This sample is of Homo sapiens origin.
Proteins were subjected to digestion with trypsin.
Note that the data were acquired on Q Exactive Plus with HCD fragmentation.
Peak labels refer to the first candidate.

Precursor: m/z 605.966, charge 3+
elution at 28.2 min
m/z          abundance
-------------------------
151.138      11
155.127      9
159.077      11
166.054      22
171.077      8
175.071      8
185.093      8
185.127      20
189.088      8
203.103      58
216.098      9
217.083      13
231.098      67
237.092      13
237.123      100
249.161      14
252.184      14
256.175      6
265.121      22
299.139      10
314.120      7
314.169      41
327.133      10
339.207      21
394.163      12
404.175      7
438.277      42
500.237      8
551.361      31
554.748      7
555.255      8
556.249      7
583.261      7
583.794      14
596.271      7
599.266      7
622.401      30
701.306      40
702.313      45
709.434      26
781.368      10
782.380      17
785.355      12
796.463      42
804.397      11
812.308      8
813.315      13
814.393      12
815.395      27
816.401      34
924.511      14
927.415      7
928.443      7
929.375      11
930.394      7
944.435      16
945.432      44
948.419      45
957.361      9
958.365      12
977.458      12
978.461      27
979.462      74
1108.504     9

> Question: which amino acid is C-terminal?
Arginine, R.

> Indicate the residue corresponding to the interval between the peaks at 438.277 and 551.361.
The spacing of 113.084 matches leucine or isoleucine (L/I), whose residue mass is 113.084.

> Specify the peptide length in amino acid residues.
18 residues long.

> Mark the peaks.
m/z 339.207: y3
m/z 438.277: y4
m/z 551.361: y5
m/z 622.401: y6
m/z 709.434: y7
m/z 796.463: y8
m/z 924.511: y9
m/z 175.071: b2
m/z 404.175: b4

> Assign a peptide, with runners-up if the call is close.
SSQTSGTNEQSSAIVSAR[Label:13C(6)], 99%

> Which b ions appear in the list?
b2 and b4.